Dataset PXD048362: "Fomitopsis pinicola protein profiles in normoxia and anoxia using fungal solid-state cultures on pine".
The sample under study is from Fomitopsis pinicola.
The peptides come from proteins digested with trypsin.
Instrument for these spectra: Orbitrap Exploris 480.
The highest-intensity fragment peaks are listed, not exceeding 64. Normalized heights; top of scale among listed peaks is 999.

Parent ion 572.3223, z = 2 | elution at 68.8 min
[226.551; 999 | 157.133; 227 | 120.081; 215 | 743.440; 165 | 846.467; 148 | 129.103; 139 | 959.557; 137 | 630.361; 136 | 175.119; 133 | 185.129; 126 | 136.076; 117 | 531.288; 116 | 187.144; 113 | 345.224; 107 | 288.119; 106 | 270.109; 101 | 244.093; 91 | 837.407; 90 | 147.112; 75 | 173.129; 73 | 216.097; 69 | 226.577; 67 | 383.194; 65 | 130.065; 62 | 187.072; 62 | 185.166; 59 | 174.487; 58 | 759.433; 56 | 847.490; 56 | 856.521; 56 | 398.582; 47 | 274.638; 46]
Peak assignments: 175.119 = y1; 187.072 = b2; 244.093 = ADG internal; 270.109 = b3-H2O; 288.119 = b3; 345.224 = y3; 383.194 = b4-H2O; 531.288 = y5; 630.361 = y6; 743.440 = y7; 856.521 = y8
Interpretation: DATLLVADGLR, 0.99
Chemical formula: C49H86N14O17